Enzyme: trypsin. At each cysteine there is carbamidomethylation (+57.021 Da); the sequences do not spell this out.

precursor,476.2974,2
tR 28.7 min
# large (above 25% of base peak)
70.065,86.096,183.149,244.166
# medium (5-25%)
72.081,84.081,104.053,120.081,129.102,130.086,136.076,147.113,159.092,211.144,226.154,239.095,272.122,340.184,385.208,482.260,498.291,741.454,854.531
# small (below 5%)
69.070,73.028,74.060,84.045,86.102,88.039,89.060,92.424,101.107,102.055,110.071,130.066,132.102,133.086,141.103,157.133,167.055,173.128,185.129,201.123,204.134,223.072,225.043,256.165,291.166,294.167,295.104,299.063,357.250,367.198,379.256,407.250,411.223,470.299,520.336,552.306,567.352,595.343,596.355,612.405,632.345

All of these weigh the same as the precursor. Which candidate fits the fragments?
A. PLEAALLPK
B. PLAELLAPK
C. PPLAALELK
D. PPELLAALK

PLEAALLPK, candidate A. The matched b and y ions number 11 for A, 6 for B, 2 for C and 2 for D.

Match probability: 99%
Identified fragments: 147.11 y1, 244.17 y2, 357.25 y3, 612.41 y6, 741.45 y7, 854.53 y8, 211.14 b2, 340.18 b3, 411.22 b4, 482.26 b5, 595.34 b6, 129.10 y1-H2O, 130.09 y1-NH3, 226.15 y2-H2O, 183.15 a2, 567.35 a6, 157.13 internal-AL-CO, 185.13 internal-AL, 256.17 internal-AAL, 272.12 internal-EAA, 385.21 internal-LEAA, 70.07 Imm-P, 84.05 Imm-E-H2O, 84.08 Imm-K-NH3, 86.10 Imm-L/I, 101.11 Imm-K, 102.06 Imm-E